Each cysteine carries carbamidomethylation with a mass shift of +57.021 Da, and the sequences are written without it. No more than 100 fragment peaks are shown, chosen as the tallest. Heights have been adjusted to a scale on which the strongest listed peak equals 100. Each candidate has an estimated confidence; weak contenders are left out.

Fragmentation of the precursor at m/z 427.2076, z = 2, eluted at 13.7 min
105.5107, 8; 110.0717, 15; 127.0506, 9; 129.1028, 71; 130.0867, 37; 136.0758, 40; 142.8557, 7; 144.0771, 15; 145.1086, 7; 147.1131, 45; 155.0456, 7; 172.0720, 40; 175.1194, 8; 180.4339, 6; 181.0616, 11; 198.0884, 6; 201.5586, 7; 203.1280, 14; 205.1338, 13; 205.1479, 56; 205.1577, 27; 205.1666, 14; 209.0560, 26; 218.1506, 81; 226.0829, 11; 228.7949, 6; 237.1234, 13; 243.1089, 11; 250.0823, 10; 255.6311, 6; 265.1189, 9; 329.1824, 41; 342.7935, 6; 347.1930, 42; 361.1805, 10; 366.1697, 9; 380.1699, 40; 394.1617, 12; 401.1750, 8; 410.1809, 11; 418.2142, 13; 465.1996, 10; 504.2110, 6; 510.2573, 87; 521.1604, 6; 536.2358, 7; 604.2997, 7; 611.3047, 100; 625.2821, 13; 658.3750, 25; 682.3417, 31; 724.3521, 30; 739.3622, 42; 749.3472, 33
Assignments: y1+ +K = 147.11, y2+ +A = 218.15, y3+ +E = 347.19, y4+ +Y = 510.26, y4++ = 255.63, y5+ +T = 611.30, y6+ +A = 682.34, y7+ +G = 739.36, b2+ +NG = 172.07, b3+ +A = 243.11, y1-H2O+ = 129.10, y1-NH3+ = 130.09, y3-H2O+ = 329.18, y7-H2O++ = 361.18, b2-NH3+ = 155.05, b3-NH3+ = 226.08, a2+ = 144.08, int. TY-CO = 237.12, int. TY = 265.12, int. TYE = 394.16, int. ATYE = 465.20, Imm-Y = 136.08
ID: NGATYEAK (high)
Modified residues: none
Formula: C36H56N10O14
Calculated mass: 852.3977 Da
Source protein: Serine protease HTRA1 (HTRA1, Q92743)
Residues: 234-241
Protein's organism: Homo sapiens
Residues whose order the peaks leave open: none

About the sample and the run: The sample was obtained from Homo sapiens. The sample: material: saliva; clinical group: healthy. Proteins were proteolysed with trypsin. Peptides were fragmented with HCD.